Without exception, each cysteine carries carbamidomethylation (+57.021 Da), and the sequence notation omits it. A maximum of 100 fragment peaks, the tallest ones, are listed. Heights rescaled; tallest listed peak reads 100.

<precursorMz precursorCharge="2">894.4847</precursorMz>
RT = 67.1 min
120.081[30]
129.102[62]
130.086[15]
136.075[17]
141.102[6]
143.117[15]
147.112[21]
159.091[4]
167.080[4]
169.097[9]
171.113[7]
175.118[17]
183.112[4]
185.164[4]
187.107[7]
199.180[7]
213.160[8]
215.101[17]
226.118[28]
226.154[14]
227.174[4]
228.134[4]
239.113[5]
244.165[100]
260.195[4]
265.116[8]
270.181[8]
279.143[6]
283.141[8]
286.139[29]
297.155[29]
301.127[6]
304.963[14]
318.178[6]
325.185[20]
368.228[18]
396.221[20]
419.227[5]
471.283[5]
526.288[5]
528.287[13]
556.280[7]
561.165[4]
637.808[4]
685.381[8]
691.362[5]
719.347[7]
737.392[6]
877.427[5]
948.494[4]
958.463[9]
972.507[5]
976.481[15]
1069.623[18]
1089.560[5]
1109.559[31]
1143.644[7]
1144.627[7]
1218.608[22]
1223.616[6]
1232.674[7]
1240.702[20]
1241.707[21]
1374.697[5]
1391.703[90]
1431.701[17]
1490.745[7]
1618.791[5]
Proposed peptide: AVFTHYGTVLEVNIPK - 99%
Mods: none
Formula: C84H130N20O23
Precursor error: -3.9 ppm
Bond coverage: 13 of 15
Precursor neutral mass: 1786.955 Da
Residues whose order the peaks leave open: A1-V2, G7-T8
Peaks accounted for: 244.17 = y2; 129.10 = y1-H2O; 120.08 = imm(F); 1218.61 = b11; 147.11 = y1; 325.19 = internal NIP; 1069.62 = y10; 136.08 = imm(Y); 1431.70 = b13; 130.09 = y1-NH3; 143.12 = a2; 976.48 = b9; 226.15 = y2-H2O; 528.29 = a5; 958.46 = b9-H2O; 685.38 = y12++; 556.28 = b5; 171.11 = b2; 719.35 = b6; 1232.67 = y11; 318.18 = b3; 419.23 = b4; 1089.56 = b10; 877.43 = b8; 471.28 = y4; 948.49 = a9

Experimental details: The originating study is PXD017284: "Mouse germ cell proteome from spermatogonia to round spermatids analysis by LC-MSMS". Derived from Mus musculus. Conditions of this sample: material: male germ cells; fraction: fraction 5. Proteolysis: trypsin. Acquisition: HCD on Q Exactive HF.